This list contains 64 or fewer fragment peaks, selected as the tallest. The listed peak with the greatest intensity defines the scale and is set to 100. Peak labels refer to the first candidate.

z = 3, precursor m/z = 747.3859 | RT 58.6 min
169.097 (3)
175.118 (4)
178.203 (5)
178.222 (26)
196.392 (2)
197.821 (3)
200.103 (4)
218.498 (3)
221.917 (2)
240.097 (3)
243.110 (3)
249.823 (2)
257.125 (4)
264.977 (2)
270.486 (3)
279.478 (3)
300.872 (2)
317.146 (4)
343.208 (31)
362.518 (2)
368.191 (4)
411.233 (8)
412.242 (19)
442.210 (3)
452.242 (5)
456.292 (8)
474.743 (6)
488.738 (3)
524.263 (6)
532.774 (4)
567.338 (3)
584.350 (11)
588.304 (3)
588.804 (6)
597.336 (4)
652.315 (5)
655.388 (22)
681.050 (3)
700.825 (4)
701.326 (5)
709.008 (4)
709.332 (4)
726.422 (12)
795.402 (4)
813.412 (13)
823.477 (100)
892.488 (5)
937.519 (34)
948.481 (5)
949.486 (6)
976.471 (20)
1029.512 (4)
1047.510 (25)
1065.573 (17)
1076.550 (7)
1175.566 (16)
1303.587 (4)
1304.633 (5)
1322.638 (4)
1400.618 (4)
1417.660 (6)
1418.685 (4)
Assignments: 175.118 [y1 +R], 343.208 [y3 +PA], 456.292 [y4 +I], 584.350 [y5 +Q], 655.388 [y6 +A], 726.422 [y7 +A], 823.477 [y8 +P], 412.242 [y8^2], 937.519 [y9 +N], 1065.573 [y10 +Q], 169.097 [b2 +AP], 411.233 [b3 +K[GG]], 597.336 [b5 +SV], 813.412 [b7 +TD], 976.471 [b8 +Y], 488.738 [b8^2], 1047.510 [b9 +A], 524.263 [b9^2], 1175.566 [b10 +Q], 652.315 [b11^2 +Q], 1417.660 [b12 +N], 709.332 [b12^2], 588.804 [y11-17^2], 1076.550 [y19-17^2], 795.402 [b7-18], 700.825 [b12-17^2], 948.481 [a8], 200.103 [int. AQ], 243.110 [int. QN], 257.125 [int. QQ], 368.191 [int. PAAQ], 701.326 [b12-17^2 M+1], 949.486 [a8 M+1]
Possible sequences:
1) APK[GG]SVTDYAQQNPAAQIPAR (98%)
Modifications: a diglycine remnant of ubiquitin on K3
Formula: C96H154N30O32
Calculated monoisotopic mass: 2239.1345 Da
Precursor mass error: +0.6 ppm
Protein match: Isoform 6 of Unconventional myosin-VI (MYO6, Q9UM54-6)
Order taken from the database: A1-P2, S4-V5, T6-D7, P18-A19

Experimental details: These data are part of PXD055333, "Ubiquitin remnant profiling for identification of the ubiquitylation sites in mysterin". Sample organism: Homo sapiens. HEK293T lysates trypsin-digested; K-ε-GG ubiquitin remnant peptides enriched (PTMScan kit); EASY-nLC 1200 C18 120-min gradient; Orbitrap Fusion Lumos DDA, HCD 30%. The sample: strain: HEK293T; material: cells; genotype: mysterin wild type overexpression; extract: K-ε-GG ubiquitin remnant peptide enrichment. Proteins were cut into peptides with trypsin. Acquisition: HCD on Orbitrap Fusion Lumos.